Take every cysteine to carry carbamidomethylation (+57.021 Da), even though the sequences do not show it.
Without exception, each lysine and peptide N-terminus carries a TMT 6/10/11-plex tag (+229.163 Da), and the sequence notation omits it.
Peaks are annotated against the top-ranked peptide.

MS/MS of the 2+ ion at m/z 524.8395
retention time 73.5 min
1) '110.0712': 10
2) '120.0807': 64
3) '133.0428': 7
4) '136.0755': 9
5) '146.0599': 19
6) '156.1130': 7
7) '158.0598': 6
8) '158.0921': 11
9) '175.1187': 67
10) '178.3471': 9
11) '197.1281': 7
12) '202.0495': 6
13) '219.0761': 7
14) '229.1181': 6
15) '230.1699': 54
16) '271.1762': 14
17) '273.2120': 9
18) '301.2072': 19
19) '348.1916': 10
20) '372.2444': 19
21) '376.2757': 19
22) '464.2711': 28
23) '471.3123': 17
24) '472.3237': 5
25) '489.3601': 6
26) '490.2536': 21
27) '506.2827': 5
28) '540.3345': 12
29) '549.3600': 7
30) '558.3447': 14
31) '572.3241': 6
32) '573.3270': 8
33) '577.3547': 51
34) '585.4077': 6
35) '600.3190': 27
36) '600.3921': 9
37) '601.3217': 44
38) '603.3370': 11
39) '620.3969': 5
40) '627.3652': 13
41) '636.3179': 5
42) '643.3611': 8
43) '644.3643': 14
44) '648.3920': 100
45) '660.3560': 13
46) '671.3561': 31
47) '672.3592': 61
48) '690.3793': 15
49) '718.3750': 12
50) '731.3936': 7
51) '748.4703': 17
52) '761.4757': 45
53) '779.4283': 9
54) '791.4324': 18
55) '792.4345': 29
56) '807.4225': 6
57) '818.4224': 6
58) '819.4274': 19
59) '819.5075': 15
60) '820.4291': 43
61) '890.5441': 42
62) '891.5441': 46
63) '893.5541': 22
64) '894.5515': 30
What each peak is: 175.1187 (y1), 472.3237 (y4), 585.4077 (y5), 748.4703 (y6), 301.2072 (b1), 464.2711 (b2), 577.3547 (b3), 648.3920 (b4), 761.4757 (b5), 158.0921 (y1-NH3), 271.1762 (y2-NH3), 273.2120 (a1), 549.3600 (a3), 620.3969 (a4), 348.1916 (internal YLA), 136.0755 (imm(Y)), 230.1699 (tag ion)
First choice: AYLALLR (near certain, 99%)
Modified residues: only the fixed ones | Formula: C47[13C]4H86N11[15N]O11 | Mass error: +0.1 ppm | Backbone bonds with an ion: 6 of 6 | Protein: RNA pseudouridylate synthase domain-containing protein 1 (RPUSD1, Q9UJJ7) | Order not shown by the fragments: none

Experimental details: The study covers Homo sapiens and Mus musculus. Sample details: material: patient-derived xenograft tumor; clinical group: ER-positive breast cancer; fraction: 05. Proteolytic enzyme: trypsin. These are HCD spectra acquired on LTQ Orbitrap.